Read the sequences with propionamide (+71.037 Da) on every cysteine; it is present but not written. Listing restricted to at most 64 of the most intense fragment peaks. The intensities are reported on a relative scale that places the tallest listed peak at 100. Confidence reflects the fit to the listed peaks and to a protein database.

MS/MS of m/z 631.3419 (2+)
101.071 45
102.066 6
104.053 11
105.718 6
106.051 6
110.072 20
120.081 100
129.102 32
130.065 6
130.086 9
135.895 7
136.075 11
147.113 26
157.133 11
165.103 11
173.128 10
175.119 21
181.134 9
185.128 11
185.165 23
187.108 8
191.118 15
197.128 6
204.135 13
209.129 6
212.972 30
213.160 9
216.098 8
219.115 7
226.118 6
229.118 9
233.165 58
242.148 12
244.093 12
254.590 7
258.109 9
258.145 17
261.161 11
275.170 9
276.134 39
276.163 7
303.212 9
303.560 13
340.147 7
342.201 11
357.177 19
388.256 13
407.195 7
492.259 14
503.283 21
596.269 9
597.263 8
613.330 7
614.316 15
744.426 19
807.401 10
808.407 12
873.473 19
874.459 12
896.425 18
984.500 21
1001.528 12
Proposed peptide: LFQELQDLQK (near certain)
Modified residues: none; Calculated monoisotopic mass: 1260.6714 Da; Explained intensity: 49%; Backbone bonds with an ion: 7 of 9; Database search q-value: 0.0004; Protein match: Rho guanine nucleotide exchange factor 10-like protein (ARHGEF10L, Q29RM4); Position in protein: 607-616; Taxon: Bos taurus
Fragment ions: 101.071 is imm. Q; 120.081 is imm. F; 129.102 is y1-H2O; 130.086 is y1-NH3; 147.113 is y1; 233.165 is a2; 258.145 is y2-NH3; 261.161 is b2; 275.170 is y2; 357.177 is int. LQD; 388.256 is y3; 492.259 is y8-H2O²⁺; 503.283 is y4; 613.330 is b5-H2O; 614.316 is b5-NH3; 744.426 is y6; 873.473 is y7; 984.500 is y8-NH3; 1001.528 is y8

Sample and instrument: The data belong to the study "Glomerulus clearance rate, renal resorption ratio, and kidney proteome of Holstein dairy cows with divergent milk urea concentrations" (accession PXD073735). The sample comes from Bos taurus. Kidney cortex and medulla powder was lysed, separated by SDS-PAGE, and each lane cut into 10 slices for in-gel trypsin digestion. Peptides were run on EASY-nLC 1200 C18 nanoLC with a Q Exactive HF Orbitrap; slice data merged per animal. The sample: strain: German Holstein; material: kidney cortex and medulla; medium: total mixed ration, 15% crude protein. The digest was prepared with trypsin. Measured on Q Exactive HF.